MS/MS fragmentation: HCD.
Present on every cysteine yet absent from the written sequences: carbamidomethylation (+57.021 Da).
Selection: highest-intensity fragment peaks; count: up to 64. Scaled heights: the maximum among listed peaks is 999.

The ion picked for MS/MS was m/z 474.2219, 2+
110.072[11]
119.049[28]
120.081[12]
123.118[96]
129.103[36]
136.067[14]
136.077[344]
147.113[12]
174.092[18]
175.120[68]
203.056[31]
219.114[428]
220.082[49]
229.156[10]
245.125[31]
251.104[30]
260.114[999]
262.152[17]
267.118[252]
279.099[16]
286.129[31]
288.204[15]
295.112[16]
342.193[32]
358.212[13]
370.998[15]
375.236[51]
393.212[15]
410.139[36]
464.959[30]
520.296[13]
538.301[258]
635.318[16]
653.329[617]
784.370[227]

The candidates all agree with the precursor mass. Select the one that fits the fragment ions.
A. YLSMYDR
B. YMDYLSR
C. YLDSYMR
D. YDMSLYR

It is B, YMDYLSR.

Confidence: very high, 99%
Fragment annotation: 653.329 y5; 136.077 imm Y; 538.301 y4; 267.118 a2; 784.370 y6; 175.120 y1; 375.236 y3; 410.139 b3; 245.125 y2-NH3; 251.104 int DY-CO; 262.152 y2; 279.099 int DY; 635.318 y5-H2O; 295.112 b2; 358.212 y3-NH3